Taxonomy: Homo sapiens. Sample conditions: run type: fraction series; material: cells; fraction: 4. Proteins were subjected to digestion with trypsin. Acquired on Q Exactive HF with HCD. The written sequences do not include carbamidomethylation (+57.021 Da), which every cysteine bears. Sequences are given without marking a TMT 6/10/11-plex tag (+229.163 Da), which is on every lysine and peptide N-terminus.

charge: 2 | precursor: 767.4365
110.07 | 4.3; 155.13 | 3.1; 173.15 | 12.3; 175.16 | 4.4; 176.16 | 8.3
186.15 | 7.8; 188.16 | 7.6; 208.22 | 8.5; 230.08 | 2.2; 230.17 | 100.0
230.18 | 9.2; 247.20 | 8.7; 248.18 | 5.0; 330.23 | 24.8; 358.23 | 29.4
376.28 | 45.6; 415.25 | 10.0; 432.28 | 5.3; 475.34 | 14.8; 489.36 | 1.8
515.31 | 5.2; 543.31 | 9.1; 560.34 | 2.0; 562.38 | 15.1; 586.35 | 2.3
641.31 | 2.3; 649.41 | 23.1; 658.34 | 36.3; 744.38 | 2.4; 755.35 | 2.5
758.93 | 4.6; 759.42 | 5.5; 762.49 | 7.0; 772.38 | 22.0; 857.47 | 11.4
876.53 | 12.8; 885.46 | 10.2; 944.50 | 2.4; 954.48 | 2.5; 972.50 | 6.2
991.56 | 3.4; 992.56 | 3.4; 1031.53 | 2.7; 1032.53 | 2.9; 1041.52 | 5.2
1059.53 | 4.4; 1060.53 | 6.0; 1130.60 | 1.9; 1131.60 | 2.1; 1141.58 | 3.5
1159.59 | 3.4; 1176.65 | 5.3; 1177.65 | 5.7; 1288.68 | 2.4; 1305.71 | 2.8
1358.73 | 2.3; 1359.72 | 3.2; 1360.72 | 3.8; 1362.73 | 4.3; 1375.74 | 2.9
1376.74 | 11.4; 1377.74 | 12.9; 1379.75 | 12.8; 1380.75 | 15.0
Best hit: QGQDNLSSVK 99%
Share of listed intensity explained: 71%; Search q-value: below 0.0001; Protein's organism: Homo sapiens; Neutral mass: 1532.858 Da
Peak identities:
| m/z | ion |
|---|---|
| 376.28 | y1 |
| 475.34 | y2 |
| 562.38 | y3 |
| 649.41 | y4 |
| 762.49 | y5 |
| 876.53 | y6 |
| 991.56 | y7 |
| 1176.65 | y9 |
| 358.23 | b1 |
| 415.25 | b2 |
| 543.31 | b3 |
| 658.34 | b4 |
| 772.38 | b5 |
| 885.46 | b6 |
| 972.50 | b7 |
| 1059.53 | b8 |
| 641.31 | b4-NH3 |
| 755.35 | b5-NH3 |
| 954.48 | b7-H2O |
| 1041.52 | b8-H2O |
| 330.23 | a1 |
| 515.31 | a3 |
| 744.38 | a5 |
| 857.47 | a6 |
| 944.50 | a7 |
| 1031.53 | a8 |
| 758.93 | p-NH3++ |
| 230.08 | int DN |
| 230.17 | cleaved tag |
| 759.42 | p-NH3++ M+1 |
| 992.56 | y7 M+1 |
| 1032.53 | a8 M+1 |
| 1177.65 | y9 M+1 |